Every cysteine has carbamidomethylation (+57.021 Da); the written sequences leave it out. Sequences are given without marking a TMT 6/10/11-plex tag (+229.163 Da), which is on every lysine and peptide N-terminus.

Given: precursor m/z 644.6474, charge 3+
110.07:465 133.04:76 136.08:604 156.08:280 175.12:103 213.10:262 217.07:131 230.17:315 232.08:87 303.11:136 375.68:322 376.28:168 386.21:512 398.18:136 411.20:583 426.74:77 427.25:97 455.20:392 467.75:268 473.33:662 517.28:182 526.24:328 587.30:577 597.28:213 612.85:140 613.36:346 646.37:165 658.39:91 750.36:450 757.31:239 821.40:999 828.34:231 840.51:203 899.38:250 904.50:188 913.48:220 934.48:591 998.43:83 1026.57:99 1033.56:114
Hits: {"DGGQYALVAACAAGGQGH": "confident, 99%"}
Calculated monoisotopic mass: 1930.9158 Da; Matched intensity: 59%; Backbone bonds with an ion: 13 of 17; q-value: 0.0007; Source protein: Trifunctional enzyme subunit beta, mitochondrial (Hadhb, Q60587); Residues: 449-466; Peptide ends: one end was not made by the enzyme
Assignments: 110.07 (imm H), 133.04 (imm C(cam)), 136.08 (imm Y), 156.08 (y1), 213.10 (y2), 230.17 (intact tag), 232.08 (internal-AC), 303.11 (internal-AAC), 398.18 (y4), 455.20 (y5), 526.24 (y6), 587.30 (b4), 597.28 (y7), 750.36 (b5), 757.31 (y8), 821.40 (b6), 828.34 (y9), 899.38 (y10), 934.48 (b7), 1033.56 (b8)

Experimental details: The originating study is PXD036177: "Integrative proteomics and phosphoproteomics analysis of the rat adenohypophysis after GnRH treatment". Derived from Rattus norvegicus. Sample details: material: adenohypophysis; multiplexed conditions: negative control and GnRH (gonadorelin) treated. Protease: trypsin. MS instrument: Q Exactive HF | fragmentation: HCD.